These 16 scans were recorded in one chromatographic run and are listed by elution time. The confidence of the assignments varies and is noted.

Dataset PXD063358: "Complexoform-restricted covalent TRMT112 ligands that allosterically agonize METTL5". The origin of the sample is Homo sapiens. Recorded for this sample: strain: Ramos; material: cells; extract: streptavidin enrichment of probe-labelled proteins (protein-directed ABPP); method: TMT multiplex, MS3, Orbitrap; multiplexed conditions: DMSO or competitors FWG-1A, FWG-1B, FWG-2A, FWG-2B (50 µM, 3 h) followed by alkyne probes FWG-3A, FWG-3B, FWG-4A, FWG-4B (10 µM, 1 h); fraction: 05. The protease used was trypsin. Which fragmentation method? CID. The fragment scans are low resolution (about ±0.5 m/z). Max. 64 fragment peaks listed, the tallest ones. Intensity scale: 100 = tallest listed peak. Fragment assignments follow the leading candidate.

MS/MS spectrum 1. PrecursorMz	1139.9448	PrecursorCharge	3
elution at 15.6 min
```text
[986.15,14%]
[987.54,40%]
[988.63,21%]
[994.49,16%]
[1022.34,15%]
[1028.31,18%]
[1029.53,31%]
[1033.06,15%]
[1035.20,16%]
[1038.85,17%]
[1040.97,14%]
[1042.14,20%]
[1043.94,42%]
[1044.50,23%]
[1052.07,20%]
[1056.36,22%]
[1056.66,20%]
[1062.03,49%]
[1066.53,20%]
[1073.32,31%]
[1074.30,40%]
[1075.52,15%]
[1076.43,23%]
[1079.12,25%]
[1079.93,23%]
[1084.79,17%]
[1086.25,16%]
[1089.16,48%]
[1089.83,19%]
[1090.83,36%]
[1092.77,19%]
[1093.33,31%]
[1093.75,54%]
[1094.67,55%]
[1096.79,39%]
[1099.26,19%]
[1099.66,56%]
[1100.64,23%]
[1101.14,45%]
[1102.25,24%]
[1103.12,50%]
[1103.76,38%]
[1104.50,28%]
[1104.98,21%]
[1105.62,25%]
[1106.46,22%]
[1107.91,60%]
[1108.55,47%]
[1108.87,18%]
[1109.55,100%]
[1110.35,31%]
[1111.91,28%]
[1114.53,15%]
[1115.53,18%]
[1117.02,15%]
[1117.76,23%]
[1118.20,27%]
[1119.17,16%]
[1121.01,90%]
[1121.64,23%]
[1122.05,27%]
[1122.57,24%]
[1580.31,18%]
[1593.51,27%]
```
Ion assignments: no ion series assigned
Match: unidentified

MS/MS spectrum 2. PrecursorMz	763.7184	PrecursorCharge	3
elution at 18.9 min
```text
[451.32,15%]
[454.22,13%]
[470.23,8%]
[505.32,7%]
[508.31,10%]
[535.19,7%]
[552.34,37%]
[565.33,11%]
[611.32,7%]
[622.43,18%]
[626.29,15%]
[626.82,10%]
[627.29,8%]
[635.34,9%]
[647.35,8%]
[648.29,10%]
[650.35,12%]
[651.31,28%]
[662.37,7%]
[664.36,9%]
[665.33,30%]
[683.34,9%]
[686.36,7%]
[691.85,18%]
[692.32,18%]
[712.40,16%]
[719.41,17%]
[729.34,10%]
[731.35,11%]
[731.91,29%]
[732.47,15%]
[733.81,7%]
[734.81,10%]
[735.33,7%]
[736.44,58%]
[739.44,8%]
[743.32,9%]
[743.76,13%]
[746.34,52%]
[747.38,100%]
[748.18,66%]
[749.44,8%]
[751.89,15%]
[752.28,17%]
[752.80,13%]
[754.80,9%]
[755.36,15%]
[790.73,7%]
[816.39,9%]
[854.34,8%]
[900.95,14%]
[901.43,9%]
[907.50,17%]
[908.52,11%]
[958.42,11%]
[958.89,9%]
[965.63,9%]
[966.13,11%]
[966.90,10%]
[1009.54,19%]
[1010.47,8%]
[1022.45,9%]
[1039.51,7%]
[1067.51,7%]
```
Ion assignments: y1 451.32, y2 508.31, y3 565.33, y4 622.43, b9++ 648.29, b10++ 691.85, b12++ 790.73, y7 907.50, y7 isotope 908.52, b7-NH3 1022.45, b7 1039.51
Match: (+304.21)-SQSSDTEQQSPTSGGGK(+304.21) (85%); alternatively something else (15%)
Modifications: a TMTpro tag on the N-terminus and a TMTpro tag on K17
Theoretical neutral mass: 2288.1377 Da
Protein match: Eukaryotic translation initiation factor 4B (EIF4B, P23588)
Taxon: Homo sapiens

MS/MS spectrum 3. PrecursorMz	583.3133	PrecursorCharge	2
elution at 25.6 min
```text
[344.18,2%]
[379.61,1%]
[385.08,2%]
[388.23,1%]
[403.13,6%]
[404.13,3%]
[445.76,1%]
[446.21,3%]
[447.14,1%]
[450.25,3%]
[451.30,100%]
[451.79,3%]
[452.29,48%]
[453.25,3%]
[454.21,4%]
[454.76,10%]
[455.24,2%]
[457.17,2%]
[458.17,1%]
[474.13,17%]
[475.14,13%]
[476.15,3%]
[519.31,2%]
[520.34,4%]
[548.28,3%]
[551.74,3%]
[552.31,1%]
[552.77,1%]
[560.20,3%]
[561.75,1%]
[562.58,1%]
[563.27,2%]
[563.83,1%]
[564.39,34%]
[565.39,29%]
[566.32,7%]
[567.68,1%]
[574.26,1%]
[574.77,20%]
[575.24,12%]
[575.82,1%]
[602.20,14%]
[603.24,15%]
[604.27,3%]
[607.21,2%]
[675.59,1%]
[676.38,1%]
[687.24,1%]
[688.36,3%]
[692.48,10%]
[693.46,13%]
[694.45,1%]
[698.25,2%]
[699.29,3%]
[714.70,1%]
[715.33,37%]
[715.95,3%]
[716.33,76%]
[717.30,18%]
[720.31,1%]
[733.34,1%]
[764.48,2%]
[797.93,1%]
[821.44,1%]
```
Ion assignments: no ion series assigned
Match: unknown

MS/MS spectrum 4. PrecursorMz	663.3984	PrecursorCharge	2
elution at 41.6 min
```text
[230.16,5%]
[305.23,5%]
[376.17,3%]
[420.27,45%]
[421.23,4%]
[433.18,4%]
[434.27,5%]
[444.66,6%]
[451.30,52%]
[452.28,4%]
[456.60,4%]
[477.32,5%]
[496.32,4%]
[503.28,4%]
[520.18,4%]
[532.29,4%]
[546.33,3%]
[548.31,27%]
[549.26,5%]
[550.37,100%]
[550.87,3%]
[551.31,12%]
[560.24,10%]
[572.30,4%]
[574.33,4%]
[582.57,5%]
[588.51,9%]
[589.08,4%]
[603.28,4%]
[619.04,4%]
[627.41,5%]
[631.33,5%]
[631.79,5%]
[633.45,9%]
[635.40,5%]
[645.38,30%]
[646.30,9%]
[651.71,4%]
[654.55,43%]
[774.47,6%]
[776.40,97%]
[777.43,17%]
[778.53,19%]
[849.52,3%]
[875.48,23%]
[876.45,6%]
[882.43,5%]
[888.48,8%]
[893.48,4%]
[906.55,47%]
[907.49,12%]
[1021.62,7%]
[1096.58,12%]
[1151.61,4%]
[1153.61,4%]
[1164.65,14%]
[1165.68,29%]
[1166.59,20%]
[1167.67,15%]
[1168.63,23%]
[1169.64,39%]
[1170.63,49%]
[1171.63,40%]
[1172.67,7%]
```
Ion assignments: b1 420.27, b1 isotope 421.23, y1-NH3 434.27, y1 451.30, y1 isotope 452.28, b2 477.32, y2-H2O 532.29, b3 548.31, b3 isotope 549.26, y2 550.37, precursor-H2O++ 654.55, b5 776.40, b5 isotope 777.43, y4 778.53, y5 849.52, b6 875.48, b6 isotope 876.45, y6-H2O 888.48, y6 906.55, y6 isotope 907.49
Match: (+304.21)-DGALDVK(+304.21) (60%); alternatively something else (40%)

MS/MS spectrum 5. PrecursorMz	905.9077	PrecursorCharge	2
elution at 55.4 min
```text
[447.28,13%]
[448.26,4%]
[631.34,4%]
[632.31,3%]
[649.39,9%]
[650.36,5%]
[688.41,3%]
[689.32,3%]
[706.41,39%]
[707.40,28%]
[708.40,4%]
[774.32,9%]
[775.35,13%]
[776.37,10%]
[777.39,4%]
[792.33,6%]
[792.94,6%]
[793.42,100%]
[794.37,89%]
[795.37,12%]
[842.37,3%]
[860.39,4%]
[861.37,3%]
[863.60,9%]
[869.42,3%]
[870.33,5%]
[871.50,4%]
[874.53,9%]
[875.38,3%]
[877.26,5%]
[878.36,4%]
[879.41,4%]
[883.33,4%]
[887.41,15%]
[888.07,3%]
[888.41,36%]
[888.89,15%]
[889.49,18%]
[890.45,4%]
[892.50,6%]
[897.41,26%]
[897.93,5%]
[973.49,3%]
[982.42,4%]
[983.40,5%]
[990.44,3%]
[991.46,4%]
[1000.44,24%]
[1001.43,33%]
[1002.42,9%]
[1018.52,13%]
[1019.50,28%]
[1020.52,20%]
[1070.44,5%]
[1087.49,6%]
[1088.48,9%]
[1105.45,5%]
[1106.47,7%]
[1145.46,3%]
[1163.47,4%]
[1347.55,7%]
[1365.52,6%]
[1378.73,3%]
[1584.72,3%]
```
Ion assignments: no ion series assigned
Match: no peptide assigned

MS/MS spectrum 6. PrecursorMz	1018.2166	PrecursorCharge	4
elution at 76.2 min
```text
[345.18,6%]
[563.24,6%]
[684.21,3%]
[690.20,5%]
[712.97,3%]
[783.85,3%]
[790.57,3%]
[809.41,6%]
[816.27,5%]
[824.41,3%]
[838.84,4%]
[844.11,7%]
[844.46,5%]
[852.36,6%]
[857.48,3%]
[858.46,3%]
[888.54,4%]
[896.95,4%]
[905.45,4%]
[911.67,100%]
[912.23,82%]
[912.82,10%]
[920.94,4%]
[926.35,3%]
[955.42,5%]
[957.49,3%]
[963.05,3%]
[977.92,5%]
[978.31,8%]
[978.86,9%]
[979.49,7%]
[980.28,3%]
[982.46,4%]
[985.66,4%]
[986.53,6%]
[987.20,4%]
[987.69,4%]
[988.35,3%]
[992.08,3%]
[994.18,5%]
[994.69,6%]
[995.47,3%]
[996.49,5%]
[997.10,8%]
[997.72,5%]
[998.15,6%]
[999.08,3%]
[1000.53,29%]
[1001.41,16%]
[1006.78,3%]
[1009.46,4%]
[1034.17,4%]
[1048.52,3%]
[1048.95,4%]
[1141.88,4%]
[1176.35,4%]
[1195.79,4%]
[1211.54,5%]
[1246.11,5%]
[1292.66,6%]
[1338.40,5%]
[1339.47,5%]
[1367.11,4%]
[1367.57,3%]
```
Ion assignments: no ion series assigned
Match: none found

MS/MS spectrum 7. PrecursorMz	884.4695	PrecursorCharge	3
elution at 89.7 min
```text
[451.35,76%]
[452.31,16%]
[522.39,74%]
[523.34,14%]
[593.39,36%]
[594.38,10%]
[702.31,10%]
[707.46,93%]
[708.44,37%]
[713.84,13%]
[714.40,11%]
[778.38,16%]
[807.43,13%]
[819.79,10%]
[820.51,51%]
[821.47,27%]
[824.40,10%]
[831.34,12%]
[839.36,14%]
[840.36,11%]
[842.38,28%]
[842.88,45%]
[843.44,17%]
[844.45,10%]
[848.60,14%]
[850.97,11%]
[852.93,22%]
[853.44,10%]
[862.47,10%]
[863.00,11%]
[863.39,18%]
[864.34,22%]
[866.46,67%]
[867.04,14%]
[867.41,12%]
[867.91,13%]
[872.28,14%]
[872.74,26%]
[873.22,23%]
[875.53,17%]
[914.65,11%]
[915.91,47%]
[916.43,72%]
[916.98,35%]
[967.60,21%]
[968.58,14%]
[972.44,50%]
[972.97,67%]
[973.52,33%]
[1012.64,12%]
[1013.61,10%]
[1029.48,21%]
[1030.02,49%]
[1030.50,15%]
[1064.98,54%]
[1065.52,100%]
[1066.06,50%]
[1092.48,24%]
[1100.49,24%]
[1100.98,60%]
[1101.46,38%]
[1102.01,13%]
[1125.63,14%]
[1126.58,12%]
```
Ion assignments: no ion series assigned
Match: unidentified

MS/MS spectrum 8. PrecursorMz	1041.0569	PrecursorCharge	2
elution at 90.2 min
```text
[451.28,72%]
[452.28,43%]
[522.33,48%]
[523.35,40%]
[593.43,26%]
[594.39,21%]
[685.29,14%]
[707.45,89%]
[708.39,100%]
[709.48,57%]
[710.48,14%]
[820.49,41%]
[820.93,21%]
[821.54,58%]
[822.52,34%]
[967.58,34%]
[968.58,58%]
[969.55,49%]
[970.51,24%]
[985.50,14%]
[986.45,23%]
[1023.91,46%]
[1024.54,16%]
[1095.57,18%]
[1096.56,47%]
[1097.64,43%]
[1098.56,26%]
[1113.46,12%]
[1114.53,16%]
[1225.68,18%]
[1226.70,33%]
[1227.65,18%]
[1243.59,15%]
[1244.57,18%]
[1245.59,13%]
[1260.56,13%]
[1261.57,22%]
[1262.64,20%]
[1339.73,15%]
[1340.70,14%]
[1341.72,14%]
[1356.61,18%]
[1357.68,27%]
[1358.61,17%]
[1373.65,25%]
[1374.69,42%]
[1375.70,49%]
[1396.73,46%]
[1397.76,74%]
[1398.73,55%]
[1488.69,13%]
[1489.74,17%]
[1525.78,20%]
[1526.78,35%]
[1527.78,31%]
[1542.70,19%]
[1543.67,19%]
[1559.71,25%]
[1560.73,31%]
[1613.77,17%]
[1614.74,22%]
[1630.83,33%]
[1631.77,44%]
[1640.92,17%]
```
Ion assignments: no ion series assigned
Match: no reliable match

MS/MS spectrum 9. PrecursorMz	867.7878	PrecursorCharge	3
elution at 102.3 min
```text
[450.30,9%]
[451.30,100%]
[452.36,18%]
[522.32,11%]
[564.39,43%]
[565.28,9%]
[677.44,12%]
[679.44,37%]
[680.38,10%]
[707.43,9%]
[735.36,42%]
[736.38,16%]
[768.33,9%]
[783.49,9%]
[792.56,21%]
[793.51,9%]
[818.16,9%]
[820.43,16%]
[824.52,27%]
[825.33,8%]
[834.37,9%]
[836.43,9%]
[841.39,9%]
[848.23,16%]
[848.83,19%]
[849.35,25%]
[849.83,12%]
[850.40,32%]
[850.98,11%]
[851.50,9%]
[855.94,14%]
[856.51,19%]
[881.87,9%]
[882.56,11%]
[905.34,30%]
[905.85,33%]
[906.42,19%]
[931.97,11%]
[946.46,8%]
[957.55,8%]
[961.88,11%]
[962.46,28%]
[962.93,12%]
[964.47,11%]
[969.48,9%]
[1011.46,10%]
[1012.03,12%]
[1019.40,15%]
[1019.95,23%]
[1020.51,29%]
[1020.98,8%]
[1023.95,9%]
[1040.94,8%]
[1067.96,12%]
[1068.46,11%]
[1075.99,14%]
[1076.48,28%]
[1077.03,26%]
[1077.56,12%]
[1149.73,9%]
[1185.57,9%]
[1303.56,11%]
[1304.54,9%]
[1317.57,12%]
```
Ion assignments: no ion series assigned
Match: no peptide assigned

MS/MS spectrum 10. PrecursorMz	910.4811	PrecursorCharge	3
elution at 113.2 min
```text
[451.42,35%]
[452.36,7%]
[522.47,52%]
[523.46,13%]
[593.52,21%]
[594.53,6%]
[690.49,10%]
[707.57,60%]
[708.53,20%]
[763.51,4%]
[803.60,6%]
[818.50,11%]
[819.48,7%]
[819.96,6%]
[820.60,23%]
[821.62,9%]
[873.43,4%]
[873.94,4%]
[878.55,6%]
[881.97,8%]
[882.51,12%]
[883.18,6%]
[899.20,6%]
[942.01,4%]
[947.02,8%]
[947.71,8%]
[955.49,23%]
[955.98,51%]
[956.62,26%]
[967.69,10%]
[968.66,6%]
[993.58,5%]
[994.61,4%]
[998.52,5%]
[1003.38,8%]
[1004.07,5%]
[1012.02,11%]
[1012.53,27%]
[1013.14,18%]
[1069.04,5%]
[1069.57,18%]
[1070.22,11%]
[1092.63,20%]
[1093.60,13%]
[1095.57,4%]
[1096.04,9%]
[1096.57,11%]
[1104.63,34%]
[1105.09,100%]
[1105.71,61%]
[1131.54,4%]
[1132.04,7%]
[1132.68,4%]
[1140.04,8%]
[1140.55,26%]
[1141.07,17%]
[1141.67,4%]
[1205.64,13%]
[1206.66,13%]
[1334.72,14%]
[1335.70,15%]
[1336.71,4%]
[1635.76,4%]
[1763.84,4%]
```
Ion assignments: no ion series assigned
Match: no peptide assigned

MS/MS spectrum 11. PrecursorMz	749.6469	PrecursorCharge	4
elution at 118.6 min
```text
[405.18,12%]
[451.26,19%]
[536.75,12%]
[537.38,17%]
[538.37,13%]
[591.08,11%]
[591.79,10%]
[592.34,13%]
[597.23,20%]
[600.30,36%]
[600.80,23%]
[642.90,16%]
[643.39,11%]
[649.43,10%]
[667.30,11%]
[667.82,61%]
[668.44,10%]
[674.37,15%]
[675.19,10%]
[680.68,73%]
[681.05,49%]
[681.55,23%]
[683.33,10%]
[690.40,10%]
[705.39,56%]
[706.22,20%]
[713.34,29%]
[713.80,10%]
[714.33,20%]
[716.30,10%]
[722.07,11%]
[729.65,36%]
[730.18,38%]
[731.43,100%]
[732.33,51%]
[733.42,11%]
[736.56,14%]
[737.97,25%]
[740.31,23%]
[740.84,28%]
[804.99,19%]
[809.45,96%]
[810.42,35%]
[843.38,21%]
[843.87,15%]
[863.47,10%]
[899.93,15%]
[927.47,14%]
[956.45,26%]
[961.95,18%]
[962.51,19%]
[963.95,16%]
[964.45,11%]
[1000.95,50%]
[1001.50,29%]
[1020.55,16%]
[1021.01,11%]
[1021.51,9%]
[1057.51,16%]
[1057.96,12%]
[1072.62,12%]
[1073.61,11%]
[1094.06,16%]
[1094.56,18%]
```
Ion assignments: y5 597.23, b4-H2O 643.39, b12-H2O++ 705.39, y7 809.45, y7 isotope 810.42, b14++ 843.38, b15++ 899.93, y8 956.45, b16++ 963.95, b17++ 1020.55, b18++ 1094.06
Match: (+304.21)-AVVSGDSSAHLVEEIQLFPDPEPVR (80%); alternatively something else (20%)

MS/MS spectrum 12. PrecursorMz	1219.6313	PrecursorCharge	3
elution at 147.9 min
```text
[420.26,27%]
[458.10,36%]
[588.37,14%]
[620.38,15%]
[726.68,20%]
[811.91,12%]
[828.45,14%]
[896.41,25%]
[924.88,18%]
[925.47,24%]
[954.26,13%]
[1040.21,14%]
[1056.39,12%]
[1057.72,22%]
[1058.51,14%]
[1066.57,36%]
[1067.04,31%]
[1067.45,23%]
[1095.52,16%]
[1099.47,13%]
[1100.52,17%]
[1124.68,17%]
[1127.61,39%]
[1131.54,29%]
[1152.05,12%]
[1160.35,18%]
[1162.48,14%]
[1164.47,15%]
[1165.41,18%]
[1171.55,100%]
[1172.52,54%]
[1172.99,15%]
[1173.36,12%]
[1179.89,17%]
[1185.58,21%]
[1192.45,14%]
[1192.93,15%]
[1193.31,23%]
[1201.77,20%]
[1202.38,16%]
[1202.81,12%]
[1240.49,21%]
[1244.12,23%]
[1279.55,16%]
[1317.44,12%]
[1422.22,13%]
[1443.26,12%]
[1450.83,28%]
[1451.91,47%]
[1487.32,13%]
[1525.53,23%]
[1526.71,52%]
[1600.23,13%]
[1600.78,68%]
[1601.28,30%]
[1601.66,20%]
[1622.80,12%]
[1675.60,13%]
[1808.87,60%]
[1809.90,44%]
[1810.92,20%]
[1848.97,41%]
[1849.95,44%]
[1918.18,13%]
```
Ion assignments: b1 420.26, y4 458.10, b3 588.37, b13++ 811.91, y7 828.45, y17++ 924.88, y9 1056.39, y20-H2O++ 1057.72, y20++ 1066.57, b8 1100.52, y10 1127.61, b9 1171.55, b9 isotope 1172.52, y11 1240.49, y23++ 1244.12, y24++ 1279.55, y13 1450.83, b28++ 1600.78, b13 1622.80, b15 1808.87, b15 isotope 1809.90, y17 1848.97, y17 isotope 1849.95
Match: (+304.21)-DPAPC(+57.02)PASAPEQPSVPTSLPLIAEVEQLPEGR (90%)
Modifications: a TMTpro tag on the N-terminus and carbamidomethylation on C5
Theoretical neutral mass: 3655.8728 Da
Protein match: Sorting nexin-19 (SNX19, Q92543)
Taxon: Homo sapiens

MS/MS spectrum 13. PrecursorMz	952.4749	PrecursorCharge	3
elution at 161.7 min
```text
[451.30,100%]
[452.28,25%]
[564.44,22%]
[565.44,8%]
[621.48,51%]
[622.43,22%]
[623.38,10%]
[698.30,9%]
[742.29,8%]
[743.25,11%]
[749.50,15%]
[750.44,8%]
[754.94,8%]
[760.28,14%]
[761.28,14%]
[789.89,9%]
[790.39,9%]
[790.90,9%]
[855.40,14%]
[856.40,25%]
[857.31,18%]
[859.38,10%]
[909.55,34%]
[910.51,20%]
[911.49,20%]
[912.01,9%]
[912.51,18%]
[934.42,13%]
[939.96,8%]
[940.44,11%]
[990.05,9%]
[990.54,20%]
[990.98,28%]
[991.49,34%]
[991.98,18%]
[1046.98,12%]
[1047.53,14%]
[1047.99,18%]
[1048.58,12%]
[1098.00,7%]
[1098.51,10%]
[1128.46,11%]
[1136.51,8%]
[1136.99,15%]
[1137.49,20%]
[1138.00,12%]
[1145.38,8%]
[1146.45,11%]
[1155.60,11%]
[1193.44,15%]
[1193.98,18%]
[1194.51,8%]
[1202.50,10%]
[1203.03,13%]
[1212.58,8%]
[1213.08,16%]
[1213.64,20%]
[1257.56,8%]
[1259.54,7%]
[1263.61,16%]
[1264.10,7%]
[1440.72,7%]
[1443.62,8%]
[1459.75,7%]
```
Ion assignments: no ion series assigned
Match: no confident match

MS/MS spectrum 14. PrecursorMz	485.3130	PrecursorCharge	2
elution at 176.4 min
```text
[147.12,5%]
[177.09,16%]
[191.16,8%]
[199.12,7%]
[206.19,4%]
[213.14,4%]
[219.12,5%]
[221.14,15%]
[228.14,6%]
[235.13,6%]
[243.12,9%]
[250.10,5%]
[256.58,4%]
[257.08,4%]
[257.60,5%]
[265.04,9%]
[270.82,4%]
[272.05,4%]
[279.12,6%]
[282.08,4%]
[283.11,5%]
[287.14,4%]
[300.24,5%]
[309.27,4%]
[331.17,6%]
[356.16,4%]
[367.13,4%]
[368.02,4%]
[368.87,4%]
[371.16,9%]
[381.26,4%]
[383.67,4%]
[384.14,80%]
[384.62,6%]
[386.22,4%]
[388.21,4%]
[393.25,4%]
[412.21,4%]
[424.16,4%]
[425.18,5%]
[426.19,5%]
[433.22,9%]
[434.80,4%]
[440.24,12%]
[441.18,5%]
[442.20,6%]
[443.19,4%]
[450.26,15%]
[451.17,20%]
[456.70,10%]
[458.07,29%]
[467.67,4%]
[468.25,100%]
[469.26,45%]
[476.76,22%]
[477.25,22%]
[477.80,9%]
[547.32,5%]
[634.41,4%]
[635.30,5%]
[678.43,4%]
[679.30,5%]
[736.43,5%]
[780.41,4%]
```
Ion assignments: no ion series assigned
Match: none found

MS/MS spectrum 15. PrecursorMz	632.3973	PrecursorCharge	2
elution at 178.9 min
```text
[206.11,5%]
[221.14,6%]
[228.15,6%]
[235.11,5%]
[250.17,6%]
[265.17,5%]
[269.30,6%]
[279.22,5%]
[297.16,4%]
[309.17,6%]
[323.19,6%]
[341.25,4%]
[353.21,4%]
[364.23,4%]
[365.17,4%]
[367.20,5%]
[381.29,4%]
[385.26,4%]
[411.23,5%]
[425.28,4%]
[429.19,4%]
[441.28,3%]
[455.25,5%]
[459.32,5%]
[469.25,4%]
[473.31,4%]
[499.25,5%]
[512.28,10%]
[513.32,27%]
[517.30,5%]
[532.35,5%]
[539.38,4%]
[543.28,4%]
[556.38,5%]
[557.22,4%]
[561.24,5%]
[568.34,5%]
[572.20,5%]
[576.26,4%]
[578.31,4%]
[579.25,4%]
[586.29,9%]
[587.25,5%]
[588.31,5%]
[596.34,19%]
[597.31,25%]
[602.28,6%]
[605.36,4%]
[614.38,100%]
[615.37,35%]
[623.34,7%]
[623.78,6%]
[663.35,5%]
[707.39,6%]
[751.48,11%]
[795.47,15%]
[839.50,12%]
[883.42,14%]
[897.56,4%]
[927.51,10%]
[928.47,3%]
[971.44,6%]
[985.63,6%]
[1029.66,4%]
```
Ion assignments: no ion series assigned
Match: no confident match

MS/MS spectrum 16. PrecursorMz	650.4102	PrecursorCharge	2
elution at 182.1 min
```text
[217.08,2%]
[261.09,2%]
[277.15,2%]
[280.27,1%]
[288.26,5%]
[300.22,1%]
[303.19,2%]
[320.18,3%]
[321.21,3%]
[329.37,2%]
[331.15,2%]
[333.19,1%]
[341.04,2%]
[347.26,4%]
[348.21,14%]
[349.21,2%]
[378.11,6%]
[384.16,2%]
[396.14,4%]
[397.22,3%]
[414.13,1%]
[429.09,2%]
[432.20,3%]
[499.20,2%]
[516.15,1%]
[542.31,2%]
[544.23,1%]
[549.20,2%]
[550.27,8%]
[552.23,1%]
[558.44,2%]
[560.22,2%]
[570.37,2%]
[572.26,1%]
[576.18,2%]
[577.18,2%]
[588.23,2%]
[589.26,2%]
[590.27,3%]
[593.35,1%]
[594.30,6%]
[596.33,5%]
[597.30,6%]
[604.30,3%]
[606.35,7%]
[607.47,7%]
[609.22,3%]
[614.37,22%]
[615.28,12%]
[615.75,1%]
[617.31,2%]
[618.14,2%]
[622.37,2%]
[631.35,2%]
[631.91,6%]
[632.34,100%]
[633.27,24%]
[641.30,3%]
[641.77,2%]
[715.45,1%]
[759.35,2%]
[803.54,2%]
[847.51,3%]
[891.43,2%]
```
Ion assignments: no ion series assigned
Match: no peptide assigned